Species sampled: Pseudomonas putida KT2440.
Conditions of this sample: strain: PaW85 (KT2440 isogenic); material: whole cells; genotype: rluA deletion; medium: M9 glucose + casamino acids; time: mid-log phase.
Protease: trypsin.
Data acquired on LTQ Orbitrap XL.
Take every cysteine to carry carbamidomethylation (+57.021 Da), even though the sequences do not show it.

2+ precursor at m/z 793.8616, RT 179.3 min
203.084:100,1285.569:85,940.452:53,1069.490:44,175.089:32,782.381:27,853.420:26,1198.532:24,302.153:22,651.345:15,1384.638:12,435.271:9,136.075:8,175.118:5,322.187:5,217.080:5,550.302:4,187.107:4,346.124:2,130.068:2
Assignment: MAVSEESAMTDIFR
P(correct): 99%
Calculated mass: 1585.7116 Da; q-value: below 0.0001; Protein match: Ribonuclease T (rnt, Q88NW8); Protein positions: 79-92; Species: Pseudomonas putida; Order not shown by the fragments: M1-A2
Fragment annotation: {"175.12": "y1", "322.19": "y2", "435.27": "y3", "550.30": "y4", "651.35": "y5", "782.38": "y6", "853.42": "y7", "940.45": "y8", "1069.49": "y9", "1198.53": "y10", "1285.57": "y11", "1384.64": "y12", "203.08": "b2", "302.15": "b3", "175.09": "a2", "187.11": "internal-VS", "217.08": "internal-SE", "346.12": "internal-SEE"}